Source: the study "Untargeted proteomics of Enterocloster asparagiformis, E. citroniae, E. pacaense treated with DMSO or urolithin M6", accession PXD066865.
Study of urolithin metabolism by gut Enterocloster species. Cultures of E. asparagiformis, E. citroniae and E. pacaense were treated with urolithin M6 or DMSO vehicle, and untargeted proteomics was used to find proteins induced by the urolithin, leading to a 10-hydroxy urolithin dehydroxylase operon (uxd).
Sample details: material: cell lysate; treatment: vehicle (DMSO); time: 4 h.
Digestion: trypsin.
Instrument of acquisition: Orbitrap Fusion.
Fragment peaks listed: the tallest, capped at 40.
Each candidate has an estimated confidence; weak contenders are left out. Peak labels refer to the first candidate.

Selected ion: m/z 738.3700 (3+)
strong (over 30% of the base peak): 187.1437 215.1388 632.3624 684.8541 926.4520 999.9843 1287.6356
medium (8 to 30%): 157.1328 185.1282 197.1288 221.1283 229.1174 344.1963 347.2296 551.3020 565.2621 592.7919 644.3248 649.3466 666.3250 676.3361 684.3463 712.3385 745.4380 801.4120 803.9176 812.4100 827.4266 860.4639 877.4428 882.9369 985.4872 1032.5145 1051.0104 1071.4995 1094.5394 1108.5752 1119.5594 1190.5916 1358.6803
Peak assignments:
* 347.2296 = y3 +TVK
* 632.3624 = y6 +GDI
* 745.4380 = y7 +I
* 860.4639 = y8 +D
* 1032.5145 = y10 +GD
* 1119.5594 = y11 +S
* 1190.5916 = y12 +A
* 1287.6356 = y13 +P
* 644.3248 = y13^2
* 1358.6803 = y14 +A
* 801.4120 = y16^2 +DK
* 882.9369 = y17^2 +Y
* 999.9843 = y19^2 +FS
* 215.1388 = b2 +LT
* 926.4520 = b8
* 1094.5394 = b10 +PA
* 197.1288 = b2-H2O
* 344.1963 = b3-H2O
* 187.1437 = a2
* 229.1174 = int. DI
Candidate sequences:
* LTFSYDKAPASGDDIGDITVK | very strong
PTMs: none; Monoisotopic mass: 2212.0899 Da; Share of listed intensity explained: 59%; Bond coverage: 12 of 20; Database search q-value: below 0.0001; Measured neutral mass: 2212.088 Da